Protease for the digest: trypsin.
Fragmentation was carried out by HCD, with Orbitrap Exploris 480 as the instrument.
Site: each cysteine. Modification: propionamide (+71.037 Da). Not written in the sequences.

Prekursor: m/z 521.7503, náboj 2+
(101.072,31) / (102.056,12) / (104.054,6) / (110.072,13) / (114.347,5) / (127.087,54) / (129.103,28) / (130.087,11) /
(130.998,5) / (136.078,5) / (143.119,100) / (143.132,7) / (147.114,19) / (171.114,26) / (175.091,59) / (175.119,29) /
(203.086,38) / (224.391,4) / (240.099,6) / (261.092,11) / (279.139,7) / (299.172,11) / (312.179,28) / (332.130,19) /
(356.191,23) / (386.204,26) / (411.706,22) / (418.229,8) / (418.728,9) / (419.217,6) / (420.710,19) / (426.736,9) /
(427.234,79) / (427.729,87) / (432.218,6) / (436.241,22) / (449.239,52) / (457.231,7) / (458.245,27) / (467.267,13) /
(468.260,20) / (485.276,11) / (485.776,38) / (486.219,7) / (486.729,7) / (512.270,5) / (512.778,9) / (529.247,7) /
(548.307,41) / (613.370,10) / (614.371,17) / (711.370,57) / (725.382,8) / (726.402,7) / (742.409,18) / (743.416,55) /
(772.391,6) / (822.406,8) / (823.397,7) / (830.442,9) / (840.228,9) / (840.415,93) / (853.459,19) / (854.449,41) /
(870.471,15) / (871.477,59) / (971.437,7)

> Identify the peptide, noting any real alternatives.
AMEYVHHR 0.99

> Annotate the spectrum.
175.12 is y1 +R, 312.18 is y2 +H, 449.24 is y3 +H, 548.31 is y4 +V, 711.37 is y5 +Y, 356.19 is y5++, 840.42 is y6 +E, 420.71 is y6++, 203.09 is b2 +AM, 332.13 is b3 +E, 432.22 is y3-NH3, 822.41 is y6-H2O, 823.40 is y6-NH3, 411.71 is y6-H2O++, 175.09 is a2, 102.06 is immonium E, 104.05 is immonium M, 110.07 is immonium H, 136.08 is immonium Y

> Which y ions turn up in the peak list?
y1, y2, y3, y4, y5 and y6.

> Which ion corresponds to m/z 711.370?
Ion y5 is the peak at m/z 711.370: the last 5 residues (YVHHR), charge 1+.

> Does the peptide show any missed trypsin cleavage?
The peptide contains none.